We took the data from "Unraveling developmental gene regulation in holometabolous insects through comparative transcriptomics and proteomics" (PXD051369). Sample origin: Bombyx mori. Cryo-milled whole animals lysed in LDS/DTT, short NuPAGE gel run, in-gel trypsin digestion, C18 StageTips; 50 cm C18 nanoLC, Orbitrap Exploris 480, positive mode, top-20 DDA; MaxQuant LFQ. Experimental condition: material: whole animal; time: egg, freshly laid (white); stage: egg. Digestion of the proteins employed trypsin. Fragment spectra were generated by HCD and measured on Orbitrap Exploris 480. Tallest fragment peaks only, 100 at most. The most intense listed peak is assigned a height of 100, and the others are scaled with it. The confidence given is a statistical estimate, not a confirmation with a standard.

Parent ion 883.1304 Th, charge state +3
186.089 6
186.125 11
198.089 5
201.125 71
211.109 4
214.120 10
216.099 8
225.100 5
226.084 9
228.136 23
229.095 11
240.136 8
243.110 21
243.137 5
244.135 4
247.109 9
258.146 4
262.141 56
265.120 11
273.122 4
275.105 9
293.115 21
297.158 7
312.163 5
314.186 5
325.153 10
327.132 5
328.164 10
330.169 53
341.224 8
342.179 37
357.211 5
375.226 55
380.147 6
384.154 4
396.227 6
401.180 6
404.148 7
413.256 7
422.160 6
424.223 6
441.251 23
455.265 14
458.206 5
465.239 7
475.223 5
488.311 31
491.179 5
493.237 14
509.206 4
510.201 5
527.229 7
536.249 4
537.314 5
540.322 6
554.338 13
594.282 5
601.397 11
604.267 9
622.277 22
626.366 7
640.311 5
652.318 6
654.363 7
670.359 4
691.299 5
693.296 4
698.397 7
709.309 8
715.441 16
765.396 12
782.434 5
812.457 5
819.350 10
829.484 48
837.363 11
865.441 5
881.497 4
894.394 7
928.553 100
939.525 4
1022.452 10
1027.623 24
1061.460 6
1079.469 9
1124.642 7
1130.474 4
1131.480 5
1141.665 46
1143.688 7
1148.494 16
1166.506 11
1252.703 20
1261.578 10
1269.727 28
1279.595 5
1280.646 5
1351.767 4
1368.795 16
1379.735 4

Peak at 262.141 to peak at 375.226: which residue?
Taking the difference yields 113.085, in agreement with leucine or isoleucine (L/I), residue mass 113.084.

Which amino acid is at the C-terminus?
The residue is lysine (K).

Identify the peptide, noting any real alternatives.
SLEYESQGQGSIVQNVVNNLIIDK
Assignment confidence: 99%

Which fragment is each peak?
{"186.089": "int(QG)", "186.125": "int(NV-CO)", "198.089": "int(SQ-H2O)", "201.125": "b2", "214.120": "int(NV)", "216.099": "int(SQ)", "228.136": "int(VQ)", "229.095": "int(NN)", "240.136": "int(GSI-H2O)", "243.110": "int(QN)", "243.137": "int(LE)", "258.146": "int(GSI)", "262.141": "y2", "265.120": "int(EY-CO)", "273.122": "int(SQG)", "275.105": "int(EY-H2O)", "293.115": "int(EY)", "328.164": "int(VNN)", "330.169": "b3", "341.224": "int(IVQ)", "342.179": "int(VQN)", "375.226": "y3", "380.147": "int(YES)", "401.180": "int(SQGQ)", "404.148": "int(EYE-H2O)", "422.160": "int(EYE)", "441.251": "int(VQNV)", "455.265": "int(IVQN)", "465.239": "a4", "475.223": "b4-H2O", "488.311": "y4", "493.237": "b4", "594.282": "a5", "601.397": "y5", "604.267": "b5-H2O", "622.277": "b5", "626.366": "y11-H2O 2+", "691.299": "b6-H2O", "709.309": "b6", "715.441": "y6", "812.457": "y7-NH3", "829.484": "y7", "837.363": "b7", "894.394": "b8", "928.553": "y8", "1022.452": "b9", "1027.623": "y9", "1061.460": "b10-H2O", "1079.469": "b10", "1124.642": "y10-NH3", "1141.665": "y10", "1148.494": "b11-H2O", "1166.506": "b11", "1252.703": "y11-NH3", "1261.578": "b12-H2O", "1269.727": "y11", "1279.595": "b12", "1351.767": "y12-NH3", "1368.795": "y12"}

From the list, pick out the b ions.
b2, b3, b4, b5, b6, b7, b8, b9, b10, b11 and b12.